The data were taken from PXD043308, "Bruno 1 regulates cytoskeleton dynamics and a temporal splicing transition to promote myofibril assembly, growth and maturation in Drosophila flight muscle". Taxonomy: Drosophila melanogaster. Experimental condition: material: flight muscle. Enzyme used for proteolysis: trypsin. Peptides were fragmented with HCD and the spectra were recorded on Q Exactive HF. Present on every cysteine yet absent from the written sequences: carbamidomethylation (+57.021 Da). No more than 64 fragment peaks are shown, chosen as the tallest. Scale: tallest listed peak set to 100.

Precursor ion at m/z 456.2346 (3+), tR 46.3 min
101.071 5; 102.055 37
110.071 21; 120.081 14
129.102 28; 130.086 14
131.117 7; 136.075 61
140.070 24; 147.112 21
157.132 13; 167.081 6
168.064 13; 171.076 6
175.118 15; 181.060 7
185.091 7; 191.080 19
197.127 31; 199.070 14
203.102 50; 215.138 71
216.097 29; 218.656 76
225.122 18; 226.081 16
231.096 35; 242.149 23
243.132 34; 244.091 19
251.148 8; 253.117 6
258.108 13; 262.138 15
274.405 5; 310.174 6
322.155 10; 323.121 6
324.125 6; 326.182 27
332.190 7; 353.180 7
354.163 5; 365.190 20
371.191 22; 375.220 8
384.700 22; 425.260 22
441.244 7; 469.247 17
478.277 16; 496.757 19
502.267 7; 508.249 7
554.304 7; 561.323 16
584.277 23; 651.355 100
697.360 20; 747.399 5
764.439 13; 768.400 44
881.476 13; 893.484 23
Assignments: 147.112 = y1, 332.190 = y3, 469.247 = y4, 584.277 = y5, 697.360 = y6, 768.400 = y7, 384.700 = y7^2, 881.476 = y8, 441.244 = y8^2, 244.091 = b2, 129.102 = y1-H2O, 130.086 = y1-NH3, 496.757 = y9-H2O^2, 226.081 = b2-H2O, 216.097 = a2, 324.125 = internal-DHA, 102.055 = Imm-E, 110.071 = Imm-H
Peptide call: NELEIALDHANK
Confidence: 99%
PTMs: none | Backbone bonds with an ion: 8 of 11 | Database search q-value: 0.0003 | Order taken from the database: N1-E2, L3-E4, A10-N11